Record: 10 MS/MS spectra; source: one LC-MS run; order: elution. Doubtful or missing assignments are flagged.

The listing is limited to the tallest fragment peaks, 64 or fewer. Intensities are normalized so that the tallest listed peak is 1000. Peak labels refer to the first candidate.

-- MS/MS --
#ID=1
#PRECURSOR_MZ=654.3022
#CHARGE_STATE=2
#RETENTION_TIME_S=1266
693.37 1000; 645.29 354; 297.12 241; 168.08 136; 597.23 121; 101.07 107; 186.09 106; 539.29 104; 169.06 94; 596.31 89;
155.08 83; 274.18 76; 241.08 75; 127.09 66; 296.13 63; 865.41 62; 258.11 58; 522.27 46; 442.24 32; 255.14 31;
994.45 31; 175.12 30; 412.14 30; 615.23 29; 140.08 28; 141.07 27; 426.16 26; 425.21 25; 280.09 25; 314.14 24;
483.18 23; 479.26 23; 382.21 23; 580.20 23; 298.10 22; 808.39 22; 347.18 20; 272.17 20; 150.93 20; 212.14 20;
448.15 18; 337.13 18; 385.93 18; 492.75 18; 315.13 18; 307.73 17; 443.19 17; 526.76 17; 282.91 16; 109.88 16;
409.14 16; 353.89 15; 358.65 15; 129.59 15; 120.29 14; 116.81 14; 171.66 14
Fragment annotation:
693.37 → y7
645.29 → parent-H2O^2
297.12 → b3-NH3
168.08 → b2-H2O
597.23 → b6-H2O
101.07 → a1
186.09 → b2
539.29 → y5
169.06 → b2-NH3
596.31 → y6
155.08 → int(PG)
127.09 → int(PG-CO)
296.13 → b3-H2O
865.41 → y9
258.11 → int(QE)
522.27 → y5-NH3
442.24 → y4
255.14 → y2-NH3
994.45 → y10
175.12 → y1
615.23 → b6
426.16 → b4-NH3
425.21 → y4-NH3
314.14 → b3
483.18 → b5-NH3
808.39 → y8
347.18 → y7^2
272.17 → y2
315.13 → int(GQE)
443.19 → b4
Leading candidate: QGQEGDPGPP(ox)GPR (confidence 0.75)

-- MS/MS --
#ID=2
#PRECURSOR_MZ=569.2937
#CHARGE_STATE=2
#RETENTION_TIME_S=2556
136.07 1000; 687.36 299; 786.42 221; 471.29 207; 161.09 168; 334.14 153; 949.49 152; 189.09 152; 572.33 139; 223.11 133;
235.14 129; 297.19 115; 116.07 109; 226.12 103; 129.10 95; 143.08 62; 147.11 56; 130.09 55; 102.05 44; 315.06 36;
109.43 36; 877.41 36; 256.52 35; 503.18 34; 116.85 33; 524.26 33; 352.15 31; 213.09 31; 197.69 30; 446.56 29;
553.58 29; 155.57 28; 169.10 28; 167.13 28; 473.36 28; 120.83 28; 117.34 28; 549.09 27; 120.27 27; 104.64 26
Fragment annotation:
136.07 → Imm-Y
687.36 → y7
786.42 → y8
471.29 → y5
161.09 → a2
334.14 → b3-H2O
949.49 → y9
189.09 → b2
572.33 → y6
226.12 → int(PAG)
129.10 → y1-H2O
147.11 → y1
130.09 → y1-NH3
352.15 → b3
169.10 → int(PA)
Leading candidate: TSYVDTPAGVK (confidence 0.99)
Matched intensity: 71%
Protein match: BMA-CYC-1 (bma-cyc-1, A0A0K0IZY1)
Stretches of unproven order: T1-S2, P7-V10

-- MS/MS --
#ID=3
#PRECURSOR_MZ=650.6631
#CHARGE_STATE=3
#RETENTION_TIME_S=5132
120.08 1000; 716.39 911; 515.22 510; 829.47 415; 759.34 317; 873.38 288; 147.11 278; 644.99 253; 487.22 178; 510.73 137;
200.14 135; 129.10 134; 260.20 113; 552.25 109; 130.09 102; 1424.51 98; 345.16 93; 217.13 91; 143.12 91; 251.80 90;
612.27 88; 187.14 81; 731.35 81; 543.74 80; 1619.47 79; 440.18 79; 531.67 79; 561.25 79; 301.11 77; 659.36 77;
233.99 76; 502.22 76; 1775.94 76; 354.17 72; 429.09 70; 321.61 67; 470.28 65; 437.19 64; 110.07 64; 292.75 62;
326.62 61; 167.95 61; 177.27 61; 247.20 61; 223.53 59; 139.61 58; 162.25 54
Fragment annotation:
120.08 → Imm-F
716.39 → y7
515.22 → b4
829.47 → y8
759.34 → b6
873.38 → b7
147.11 → y1
644.99 → parent-NH3^3
487.22 → a4
510.73 → b8^2
129.10 → y1-H2O
260.20 → y2
552.25 → b9-H2O^2
130.09 → y1-NH3
612.27 → b5
561.25 → b9^2
301.11 → int(N(deam)GQ)
659.36 → y6
502.22 → b8-NH3^2
437.19 → b7^2
Leading candidate: DRNEPFNFTLGN(deam)GQVIK (confidence 0.90)
Matched intensity: 72%
Protein match: peptidylprolyl isomerase (Bma-fkb-6, A0A1U7F428)
Stretches of unproven order: D1-E4, N12-V15

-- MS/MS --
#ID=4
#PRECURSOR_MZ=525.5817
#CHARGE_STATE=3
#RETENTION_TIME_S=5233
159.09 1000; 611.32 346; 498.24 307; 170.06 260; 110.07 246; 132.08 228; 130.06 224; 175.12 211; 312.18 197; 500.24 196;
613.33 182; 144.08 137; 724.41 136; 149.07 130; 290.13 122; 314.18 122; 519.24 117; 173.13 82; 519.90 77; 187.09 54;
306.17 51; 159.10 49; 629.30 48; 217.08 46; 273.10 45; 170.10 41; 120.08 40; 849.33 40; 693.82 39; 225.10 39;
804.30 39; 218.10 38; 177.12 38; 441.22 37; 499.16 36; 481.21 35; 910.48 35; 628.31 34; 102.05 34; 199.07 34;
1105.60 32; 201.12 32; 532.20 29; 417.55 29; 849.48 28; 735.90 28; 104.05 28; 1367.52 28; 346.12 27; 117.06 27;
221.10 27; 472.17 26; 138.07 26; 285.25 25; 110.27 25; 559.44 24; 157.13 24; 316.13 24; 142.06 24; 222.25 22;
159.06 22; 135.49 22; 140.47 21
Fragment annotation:
159.09 → Imm-W
611.32 → y5
498.24 → y4
110.07 → Imm-H
175.12 → y1
312.18 → y2
724.41 → y6
290.13 → a2
519.24 → parent-NH3^3
306.17 → y5^2
217.08 → int(DT)
849.33 → b6
693.82 → y11^2
441.22 → y3
481.21 → y4-NH3
910.48 → y7
628.31 → y10^2
102.05 → Imm-E
199.07 → int(DT-H2O)
532.20 → int(DTEW)
104.05 → Imm-M
346.12 → int(DTE)
316.13 → int(EW)
Leading candidate: WMDTEWILGEHR as its M+2 isotope (confidence 0.99)
Matched intensity: 55%
Protein match: TAR DNA-binding protein 43 N-terminal domain-containing protein (Bm9363, A0A4E9F1C6)
Stretches of unproven order: D3-E5

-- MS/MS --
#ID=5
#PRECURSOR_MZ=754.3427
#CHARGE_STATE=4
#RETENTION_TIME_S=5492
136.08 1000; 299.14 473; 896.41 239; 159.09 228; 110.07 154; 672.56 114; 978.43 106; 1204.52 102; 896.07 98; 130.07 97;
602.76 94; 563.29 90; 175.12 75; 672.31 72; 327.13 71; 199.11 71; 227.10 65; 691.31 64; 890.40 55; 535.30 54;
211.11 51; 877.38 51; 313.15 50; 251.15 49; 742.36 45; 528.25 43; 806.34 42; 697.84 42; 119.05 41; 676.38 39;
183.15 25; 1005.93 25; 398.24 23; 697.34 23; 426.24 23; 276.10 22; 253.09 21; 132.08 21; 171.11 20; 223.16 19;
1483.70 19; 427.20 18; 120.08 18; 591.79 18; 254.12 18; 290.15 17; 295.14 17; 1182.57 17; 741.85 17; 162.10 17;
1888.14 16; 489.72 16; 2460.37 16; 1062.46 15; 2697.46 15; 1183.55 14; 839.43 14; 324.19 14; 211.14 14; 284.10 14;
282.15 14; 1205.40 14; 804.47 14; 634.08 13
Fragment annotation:
136.08 → Imm-Y
299.14 → a2
896.41 → b14-NH3^2
159.09 → Imm-W
110.07 → Imm-H
672.56 → y22^4+i
978.43 → y8
1204.52 → y10
896.07 → y22^3
602.76 → y10^2
563.29 → int(PTNIH)
175.12 → y1
672.31 → y22^4
327.13 → b2
199.11 → int(PT)
227.10 → int(PE)
691.31 → y5
877.38 → y7
313.15 → int(PTN)
251.15 → int(IH)
528.25 → y4
806.34 → y6
697.84 → b11^2+i
676.38 → int(PTNIHI)
1005.93 → y16^2
697.34 → b11^2
426.24 → int(PTNI)
253.09 → int(HD)
171.11 → int(PT-CO)
223.16 → int(IH-CO)
427.20 → y3
290.15 → y2
295.14 → int(PTN-H2O)
489.72 → y8^2
1062.46 → y17^2
Leading candidate: YYPTNIHIYLDDWNPETADYTHDR as its M+2 isotope (confidence 0.95)
Matched intensity: 83%
Protein match: BMA-AAGR-4 (bma-aagr-4, A0A0H5S6I5)
Stretches of unproven order: P3-H7, Y9-D11, D12-N14, P15-E16

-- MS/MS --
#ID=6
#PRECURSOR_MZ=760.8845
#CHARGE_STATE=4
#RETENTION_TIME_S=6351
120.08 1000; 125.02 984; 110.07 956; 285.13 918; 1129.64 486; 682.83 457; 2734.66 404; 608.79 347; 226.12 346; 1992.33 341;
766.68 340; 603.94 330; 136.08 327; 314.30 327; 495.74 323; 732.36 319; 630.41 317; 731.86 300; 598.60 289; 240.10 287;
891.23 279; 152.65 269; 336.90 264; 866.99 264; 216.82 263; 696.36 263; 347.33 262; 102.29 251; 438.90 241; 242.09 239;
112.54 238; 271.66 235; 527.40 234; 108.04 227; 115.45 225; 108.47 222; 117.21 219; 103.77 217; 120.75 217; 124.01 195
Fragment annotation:
120.08 → Imm-F
110.07 → Imm-H
285.13 → b2
1129.64 → y10
608.79 → b11^2
495.74 → b9^2
732.36 → b13^2+i
630.41 → y6
731.86 → b13^2
Leading candidate: HFSPIHAEAPEFVDM(ox)SVEQEILVTGIK as its M+1 isotope (confidence 0.60)

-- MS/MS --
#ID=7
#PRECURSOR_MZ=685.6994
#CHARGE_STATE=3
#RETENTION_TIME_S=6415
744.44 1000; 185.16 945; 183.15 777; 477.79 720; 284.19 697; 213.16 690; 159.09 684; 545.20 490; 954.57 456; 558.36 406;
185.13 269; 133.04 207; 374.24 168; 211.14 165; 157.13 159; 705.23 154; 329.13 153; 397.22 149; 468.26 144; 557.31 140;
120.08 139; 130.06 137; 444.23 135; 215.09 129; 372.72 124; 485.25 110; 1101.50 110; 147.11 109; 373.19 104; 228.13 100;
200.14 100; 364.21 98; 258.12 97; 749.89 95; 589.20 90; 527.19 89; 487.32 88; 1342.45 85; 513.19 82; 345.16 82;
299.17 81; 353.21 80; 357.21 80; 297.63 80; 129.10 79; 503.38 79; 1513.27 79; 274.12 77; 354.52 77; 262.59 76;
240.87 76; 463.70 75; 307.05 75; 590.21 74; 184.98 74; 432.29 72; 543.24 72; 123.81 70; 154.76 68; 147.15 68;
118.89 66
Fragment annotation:
744.44 → y6
185.16 → a2
183.15 → int(PI-CO)
477.79 → y8^2
284.19 → b3
213.16 → b2
159.09 → Imm-W
954.57 → y8
558.36 → y5
185.13 → int(IA)
133.04 → Imm-C(cam)
374.24 → y3
211.14 → int(PI)
157.13 → int(IA-CO)
397.22 → int(PIW)
468.26 → int(PIWA)
557.31 → b5
372.72 → y6^2
485.25 → int(WAIN)
147.11 → y1
228.13 → int(IN)
200.14 → int(IN-CO)
364.21 → y6-NH3^2
258.12 → int(WA)
487.32 → y4
345.16 → int(AIC(cam))
299.17 → int(AIN)
357.21 → y3-NH3
129.10 → y1-H2O
274.12 → int(IC(cam))
Leading candidate: VIAIC(cam)PNN(deam)TDPIWAINIK as its M+2 isotope (confidence 0.50); VIAIC(cam)PN(deam)NTDPIWAINIK as its M+2 isotope (confidence 0.40)
Protein match: Vitellogenin domain-containing protein (Bm14109, A0A4E9FEZ1)

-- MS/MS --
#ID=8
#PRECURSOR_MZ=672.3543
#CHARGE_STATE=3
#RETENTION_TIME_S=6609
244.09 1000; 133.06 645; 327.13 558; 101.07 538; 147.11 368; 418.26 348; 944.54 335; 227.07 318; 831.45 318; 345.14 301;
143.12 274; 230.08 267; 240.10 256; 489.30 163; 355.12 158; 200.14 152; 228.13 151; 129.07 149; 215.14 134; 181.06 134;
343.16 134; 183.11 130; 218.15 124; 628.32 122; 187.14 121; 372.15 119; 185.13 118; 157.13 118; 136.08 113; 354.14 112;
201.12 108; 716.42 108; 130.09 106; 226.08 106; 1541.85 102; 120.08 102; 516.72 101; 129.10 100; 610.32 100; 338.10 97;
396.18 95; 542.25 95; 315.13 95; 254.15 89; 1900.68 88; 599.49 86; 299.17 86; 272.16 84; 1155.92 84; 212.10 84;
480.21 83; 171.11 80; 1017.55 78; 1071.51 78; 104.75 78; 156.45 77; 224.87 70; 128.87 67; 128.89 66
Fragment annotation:
244.09 → b2
327.13 → b3-H2O
101.07 → Imm-Q
147.11 → y1
418.26 → y4
944.54 → y9
227.07 → b2-NH3
831.45 → y8
345.14 → b3
143.12 → int(LG-CO)
230.08 → int(DN)
489.30 → y5
200.14 → y2-H2O
228.13 → int(NL)
215.14 → int(TL)
343.16 → int(LDN)
218.15 → y2
628.32 → b6
187.14 → int(TL-CO)
372.15 → int(QQD)
185.13 → int(AL)
157.13 → int(AL-CO)
201.12 → y2-NH3
716.42 → y7
130.09 → y1-NH3
226.08 → b2-H2O
129.10 → y1-H2O
610.32 → b6-H2O
315.13 → int(QDA)
254.15 → int(TLG-H2O)
299.17 → int(GLQ)
272.16 → int(TLG)
171.11 → int(LG)
Leading candidate: DQTLGLQQDALDNLASLAK as its M+1 isotope (confidence 0.99)
Matched intensity: 69%
Protein match: Bm3266 (Bm3266, A0A0H5S9F2)
Stretches of unproven order: D1-Q2, L4-L6, Q7-A10, N13-L14, S16-L17

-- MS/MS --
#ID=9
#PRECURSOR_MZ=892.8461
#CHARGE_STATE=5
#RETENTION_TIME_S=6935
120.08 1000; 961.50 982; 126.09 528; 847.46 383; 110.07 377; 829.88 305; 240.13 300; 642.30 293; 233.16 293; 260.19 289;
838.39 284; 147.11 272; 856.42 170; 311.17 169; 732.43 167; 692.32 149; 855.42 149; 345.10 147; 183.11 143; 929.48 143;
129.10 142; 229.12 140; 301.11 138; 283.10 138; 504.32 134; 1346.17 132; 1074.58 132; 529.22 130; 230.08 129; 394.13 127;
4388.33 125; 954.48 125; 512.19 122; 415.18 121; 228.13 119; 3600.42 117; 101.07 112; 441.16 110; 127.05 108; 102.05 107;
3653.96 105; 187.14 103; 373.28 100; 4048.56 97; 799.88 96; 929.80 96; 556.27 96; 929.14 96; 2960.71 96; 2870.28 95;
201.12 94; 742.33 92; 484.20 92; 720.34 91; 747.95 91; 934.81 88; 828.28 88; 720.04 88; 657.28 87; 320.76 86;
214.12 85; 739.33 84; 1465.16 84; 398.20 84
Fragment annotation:
120.08 → Imm-F
260.19 → y2
147.11 → y1
129.10 → y1-H2O
101.07 → Imm-Q
102.05 → Imm-E
187.14 → y3^2
373.28 → y3
Leading candidate: TFEIYRYNPEKPGSQPQLQKYDIDLDDC(cam)GAMILDALIK as its M+2 isotope (confidence 0.35)

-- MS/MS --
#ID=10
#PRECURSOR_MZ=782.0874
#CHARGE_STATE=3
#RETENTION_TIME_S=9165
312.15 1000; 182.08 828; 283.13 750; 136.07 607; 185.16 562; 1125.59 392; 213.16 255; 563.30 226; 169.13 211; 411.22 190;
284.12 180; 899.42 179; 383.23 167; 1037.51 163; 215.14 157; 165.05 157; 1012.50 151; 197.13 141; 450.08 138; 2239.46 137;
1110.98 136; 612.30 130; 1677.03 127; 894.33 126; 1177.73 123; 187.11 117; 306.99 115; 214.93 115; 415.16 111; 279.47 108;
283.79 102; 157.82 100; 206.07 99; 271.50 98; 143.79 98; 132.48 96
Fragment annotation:
312.15 → int(PVD)
182.08 → y1
283.13 → y2
136.07 → Imm-Y
185.16 → a2
1125.59 → b11
213.16 → b2
169.13 → int(PV-CO)
411.22 → int(PVDV)
284.12 → int(PDA)
899.42 → b9
215.14 → int(LT)
1012.50 → b10
197.13 → int(PV)
187.11 → int(VS)
415.16 → int(PDAM)
Leading candidate: LVANSPDAMLLIVSNPVDVLTY (confidence 0.90)
Matched intensity: 70%
Protein match: L-lactate dehydrogenase (Bma-ldh-1, A0A0I9N7Y1)
Stretches of unproven order: L1-V2, A3-M9, I12-L20

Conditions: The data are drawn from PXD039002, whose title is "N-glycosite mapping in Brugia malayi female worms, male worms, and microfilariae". The biological source of the sample is Brugia malayi. Sample details: material: whole worms; time: adult female; treatment: PNGase F deglycosylation in 18O water; extract: total tryptic peptides (no enrichment). Peptides were produced with trypsin as the protease. Run on Q Exactive, fragmented with HCD.